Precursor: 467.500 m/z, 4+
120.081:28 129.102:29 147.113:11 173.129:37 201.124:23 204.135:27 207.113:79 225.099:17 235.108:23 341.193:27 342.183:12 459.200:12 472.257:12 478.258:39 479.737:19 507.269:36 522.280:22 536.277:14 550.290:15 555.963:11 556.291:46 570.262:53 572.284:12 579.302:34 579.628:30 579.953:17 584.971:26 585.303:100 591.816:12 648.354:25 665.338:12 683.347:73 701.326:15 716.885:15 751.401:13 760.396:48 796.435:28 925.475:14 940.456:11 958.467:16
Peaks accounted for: y1 = 147.113, y2 = 204.135, y3 = 341.193, y5 = 570.262, y6 = 683.347, y6²⁺ = 342.183, y7 = 796.435, y8 = 925.475, y10²⁺ = 591.816, y11²⁺ = 648.354, y12²⁺ = 716.885, y12³⁺ = 478.258, y13²⁺ = 760.396, y13³⁺ = 507.269, y14³⁺ = 556.291, y15³⁺ = 585.303, b2 = 201.124, b5 = 572.284, b9²⁺ = 536.277, y1-H2O = 129.102, y13-H2O²⁺ = 751.401, a2 = 173.129, int SF-CO = 207.113, int SH = 225.099, int SF = 235.108, int SFSH = 459.200, imm. F = 120.081
Possible identities:
1. LSFSHIEKEILNN(deam)HGK	low
2. LSFSHIEKEILN(deam)NHGK	low
The doubt is over which residue is modified.
Neutral mass: 1865.971 Da

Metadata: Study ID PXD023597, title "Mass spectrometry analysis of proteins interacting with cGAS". Derived from Homo sapiens. Sample details: strain: HEK293A; material: cell lysate immunoprecipitate; extract: S-protein agarose pull-down, SDS-PAGE gel slices, trypsin digest. Proteins were proteolysed with trypsin. The instrument was LTQ Orbitrap Elite, and the fragmentation method was HCD.